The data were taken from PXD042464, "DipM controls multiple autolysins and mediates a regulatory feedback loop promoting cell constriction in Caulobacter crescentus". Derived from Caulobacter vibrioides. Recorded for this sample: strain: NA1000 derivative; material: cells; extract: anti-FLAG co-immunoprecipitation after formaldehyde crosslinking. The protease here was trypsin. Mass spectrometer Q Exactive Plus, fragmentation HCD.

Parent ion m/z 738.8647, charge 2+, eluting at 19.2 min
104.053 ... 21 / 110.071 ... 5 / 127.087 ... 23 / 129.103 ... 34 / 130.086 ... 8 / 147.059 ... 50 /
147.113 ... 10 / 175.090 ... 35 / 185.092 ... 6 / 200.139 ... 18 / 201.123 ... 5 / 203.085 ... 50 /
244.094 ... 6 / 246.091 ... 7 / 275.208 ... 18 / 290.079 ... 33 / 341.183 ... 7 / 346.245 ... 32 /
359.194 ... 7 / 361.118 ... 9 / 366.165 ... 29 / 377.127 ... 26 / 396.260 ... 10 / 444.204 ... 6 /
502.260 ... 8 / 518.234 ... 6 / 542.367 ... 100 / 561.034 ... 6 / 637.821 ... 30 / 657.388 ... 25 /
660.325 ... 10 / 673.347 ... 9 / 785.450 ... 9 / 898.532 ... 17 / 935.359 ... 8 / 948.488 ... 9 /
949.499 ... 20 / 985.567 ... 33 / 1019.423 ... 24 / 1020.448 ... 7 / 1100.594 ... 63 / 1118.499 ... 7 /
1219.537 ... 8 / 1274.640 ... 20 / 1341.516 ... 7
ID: no reliable match